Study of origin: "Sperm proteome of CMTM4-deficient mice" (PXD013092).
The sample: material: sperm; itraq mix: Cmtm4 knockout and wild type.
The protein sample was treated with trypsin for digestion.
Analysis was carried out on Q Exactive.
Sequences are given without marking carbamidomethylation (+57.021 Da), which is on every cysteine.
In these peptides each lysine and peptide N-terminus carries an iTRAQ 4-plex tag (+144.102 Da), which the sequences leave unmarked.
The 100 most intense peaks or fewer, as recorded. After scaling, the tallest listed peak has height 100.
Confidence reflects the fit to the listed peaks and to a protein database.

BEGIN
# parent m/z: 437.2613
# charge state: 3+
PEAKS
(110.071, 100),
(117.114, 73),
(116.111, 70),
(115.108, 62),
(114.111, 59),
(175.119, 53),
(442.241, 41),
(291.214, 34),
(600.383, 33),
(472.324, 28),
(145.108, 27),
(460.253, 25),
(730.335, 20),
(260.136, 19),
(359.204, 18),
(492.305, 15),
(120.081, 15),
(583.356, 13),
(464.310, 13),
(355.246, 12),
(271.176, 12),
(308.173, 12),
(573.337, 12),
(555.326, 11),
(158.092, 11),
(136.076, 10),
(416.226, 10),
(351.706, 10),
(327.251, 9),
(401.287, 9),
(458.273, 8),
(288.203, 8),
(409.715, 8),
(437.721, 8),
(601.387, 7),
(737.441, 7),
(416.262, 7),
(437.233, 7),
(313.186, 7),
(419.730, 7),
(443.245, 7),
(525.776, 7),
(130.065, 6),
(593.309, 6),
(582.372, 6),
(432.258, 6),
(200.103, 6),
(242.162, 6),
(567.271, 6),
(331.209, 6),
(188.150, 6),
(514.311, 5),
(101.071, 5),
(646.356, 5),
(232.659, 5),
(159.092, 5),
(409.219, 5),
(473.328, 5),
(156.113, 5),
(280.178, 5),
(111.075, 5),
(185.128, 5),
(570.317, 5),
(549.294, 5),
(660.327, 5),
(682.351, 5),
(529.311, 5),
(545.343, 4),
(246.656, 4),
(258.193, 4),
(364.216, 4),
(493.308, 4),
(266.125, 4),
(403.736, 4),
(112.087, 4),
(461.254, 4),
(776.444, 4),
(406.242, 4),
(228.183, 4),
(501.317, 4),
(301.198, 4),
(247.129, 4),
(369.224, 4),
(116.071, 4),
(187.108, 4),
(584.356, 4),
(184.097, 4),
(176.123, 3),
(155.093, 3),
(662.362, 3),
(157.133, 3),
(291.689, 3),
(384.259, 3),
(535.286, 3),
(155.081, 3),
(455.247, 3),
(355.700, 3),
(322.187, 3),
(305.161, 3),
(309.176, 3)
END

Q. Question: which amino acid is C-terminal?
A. Arginine, i.e. R.

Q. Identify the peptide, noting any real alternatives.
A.
1. DVTLHQALLR, probability 0.99

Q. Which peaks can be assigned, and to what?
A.
  101.071 immonium Q
  110.071 immonium H
  111.075 immonium H 13C
  112.087 immonium R-NH3
  114.111 reporter ion
  115.108 reporter ion
  116.111 reporter ion
  117.114 reporter ion
  145.108 cleaved tag
  157.133 internal-AL-CO
  158.092 y1-NH3
  175.119 y1
  176.123 y1 13C
  185.128 internal-AL
  200.103 internal-QA
  260.136 b1
  266.125 internal-HQ
  271.176 y2-NH3
  288.203 y2
  313.186 internal-QAL
  331.209 a2
  355.700 b5++
  359.204 b2
  369.224 y6++
  384.259 y3-NH3
  401.287 y3
  419.730 b6++
  432.258 a3
  442.241 b3-H2O
  443.245 b3-H2O 13C
  455.247 b7++
  460.253 b3
  461.254 b3 13C
  472.324 y4
  473.328 y4 13C
  545.343 a4
  555.326 b4-H2O
  573.337 b4
  583.356 y5-NH3
  584.356 y5-NH3 13C
  600.383 y5
  601.387 y5 13C
  737.441 y6

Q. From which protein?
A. Ran guanine nucleotide release factor (Rangrf, Q9JIB0), residues 121 to 130.